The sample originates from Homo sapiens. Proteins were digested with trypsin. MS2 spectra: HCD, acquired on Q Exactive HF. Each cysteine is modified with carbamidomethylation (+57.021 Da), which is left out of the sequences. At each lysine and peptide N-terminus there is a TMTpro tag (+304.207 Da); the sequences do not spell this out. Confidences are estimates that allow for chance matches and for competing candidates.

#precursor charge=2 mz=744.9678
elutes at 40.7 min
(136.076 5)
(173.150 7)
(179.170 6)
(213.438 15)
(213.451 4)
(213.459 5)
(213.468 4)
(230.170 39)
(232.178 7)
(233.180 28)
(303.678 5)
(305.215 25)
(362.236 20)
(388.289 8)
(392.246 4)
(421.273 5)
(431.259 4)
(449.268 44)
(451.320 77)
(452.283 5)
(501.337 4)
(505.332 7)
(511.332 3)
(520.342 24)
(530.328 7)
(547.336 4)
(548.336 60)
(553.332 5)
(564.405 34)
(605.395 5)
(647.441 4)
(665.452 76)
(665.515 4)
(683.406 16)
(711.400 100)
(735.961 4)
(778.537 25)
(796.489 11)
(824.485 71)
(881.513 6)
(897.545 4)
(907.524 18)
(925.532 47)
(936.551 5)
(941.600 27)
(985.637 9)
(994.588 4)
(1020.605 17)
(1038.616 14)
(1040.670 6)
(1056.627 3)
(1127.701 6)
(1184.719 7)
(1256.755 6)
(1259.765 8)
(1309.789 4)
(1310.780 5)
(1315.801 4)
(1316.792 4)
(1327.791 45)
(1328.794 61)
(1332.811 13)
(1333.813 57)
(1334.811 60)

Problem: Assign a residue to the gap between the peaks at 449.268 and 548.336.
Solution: Taking the difference yields 99.068, in agreement with valine (V), residue mass 99.068.

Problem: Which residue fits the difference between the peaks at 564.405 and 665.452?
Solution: Subtraction gives 101.047, which matches the residue mass of threonine (T) (101.048).

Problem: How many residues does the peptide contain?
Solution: 8 residues long.

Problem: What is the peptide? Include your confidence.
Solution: GSVYITLK
Confidence: 99%
Alternatives: none found

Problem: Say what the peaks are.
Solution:
b4 711.400
y1 451.320
y3 665.452
b5 824.485
b3 548.336
b6 925.532
b2 449.268
y2 564.405
y5 941.600
whole tag 305.215
y4 778.537
a3 520.342
b1 362.236
b6-H2O 907.524
b7-H2O 1020.605
a4 683.406
b7 1038.616
a5 796.489
b3-H2O 530.328
y6 1040.670
y7 1127.701
a2 421.273
Y immonium 136.076
y3-H2O 647.441
b2-H2O 431.259
prec-H2O^2 735.961

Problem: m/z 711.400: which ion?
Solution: For m/z 711.400, the assignment is b4: the first 4 residues (GSVY), charge 1+.